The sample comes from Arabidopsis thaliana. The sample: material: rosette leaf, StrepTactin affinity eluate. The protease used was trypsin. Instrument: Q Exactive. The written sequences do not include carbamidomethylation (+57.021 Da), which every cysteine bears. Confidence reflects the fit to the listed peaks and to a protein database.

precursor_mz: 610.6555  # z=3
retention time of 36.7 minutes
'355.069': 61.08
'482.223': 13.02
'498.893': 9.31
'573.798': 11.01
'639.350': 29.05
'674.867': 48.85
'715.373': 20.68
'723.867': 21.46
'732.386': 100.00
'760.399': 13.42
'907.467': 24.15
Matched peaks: y6 at 760.40 | y7 at 907.47 | y10++ at 639.35 | y11++ at 674.87 | y12++ at 732.39 | b5 at 482.22 | y9-H2O++ at 573.80 | y12-NH3++ at 723.87
Peptide matches:
1. (pyro)-QAALDALEKFQEEARK, high, 90%
Formula: C80H128N22O27
Calculated monoisotopic mass: 1828.9319 Da
Precursor error: +7.0 ppm
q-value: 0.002
Order taken from the database: Q1-L4, L7-K9, Q11-K16